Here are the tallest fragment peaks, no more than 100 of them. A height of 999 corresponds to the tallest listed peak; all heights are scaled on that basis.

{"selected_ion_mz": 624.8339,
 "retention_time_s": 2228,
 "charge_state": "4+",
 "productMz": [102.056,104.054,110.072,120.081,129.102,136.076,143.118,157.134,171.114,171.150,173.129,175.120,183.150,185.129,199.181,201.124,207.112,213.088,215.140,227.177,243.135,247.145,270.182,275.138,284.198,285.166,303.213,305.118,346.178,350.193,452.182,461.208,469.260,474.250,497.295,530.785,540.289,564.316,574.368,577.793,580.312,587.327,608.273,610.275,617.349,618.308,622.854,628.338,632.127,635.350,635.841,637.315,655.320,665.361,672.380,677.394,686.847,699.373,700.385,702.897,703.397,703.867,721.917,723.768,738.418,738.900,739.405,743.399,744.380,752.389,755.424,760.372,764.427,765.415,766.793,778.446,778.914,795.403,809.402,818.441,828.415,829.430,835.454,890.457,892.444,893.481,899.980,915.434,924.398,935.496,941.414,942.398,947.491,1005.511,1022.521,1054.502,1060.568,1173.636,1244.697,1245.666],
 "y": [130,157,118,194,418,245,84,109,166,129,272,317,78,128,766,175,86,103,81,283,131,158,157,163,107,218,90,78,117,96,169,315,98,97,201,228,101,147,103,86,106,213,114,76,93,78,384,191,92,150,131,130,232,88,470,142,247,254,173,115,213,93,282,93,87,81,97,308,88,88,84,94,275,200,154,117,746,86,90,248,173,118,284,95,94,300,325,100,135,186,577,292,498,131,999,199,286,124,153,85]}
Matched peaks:
  175.120 y1
  303.213 y2
  574.368 y5
  703.397 y6
  818.441 y7
  947.491 y8
  474.250 y8++
  1060.568 y9
  530.785 y9++
  1173.636 y10
  587.327 y10++
  1244.697 y11
  622.854 y11++
  672.380 y12++
  721.917 y13++
  778.446 y14++
  285.166 b2
  469.260 b4
  540.289 b5
  655.320 b6
  941.414 b9
  1054.502 b10
  1005.511 y19-H2O++
  637.315 b6-H2O
  924.398 b9-NH3
  618.308 b12-NH3++
  270.182 internal-VVA
  284.198 internal-VAL
  102.056 E immonium
Assignment: RQPSADNGDIVVALLEDEATVKR (prob. 0.99)
Formula: C105H178N32O38; Calculated mass: 2495.2980 Da; Residues the ladder does not order: R1-Q2, P3-S4, N7-D9, A19-V21

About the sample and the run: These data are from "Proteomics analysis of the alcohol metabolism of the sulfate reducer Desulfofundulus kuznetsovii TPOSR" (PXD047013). Origin (species): Desulfofundulus sp. TPOSR. Experimental condition: strain: TPOSR (DSM 110707); genome: GCF_011393055.1; material: cells; treatment: lactate (20 mM) as electron donor; time: mid-exponential phase. The proteins underwent trypsin digestion. These are HCD spectra acquired on Orbitrap Exploris 480.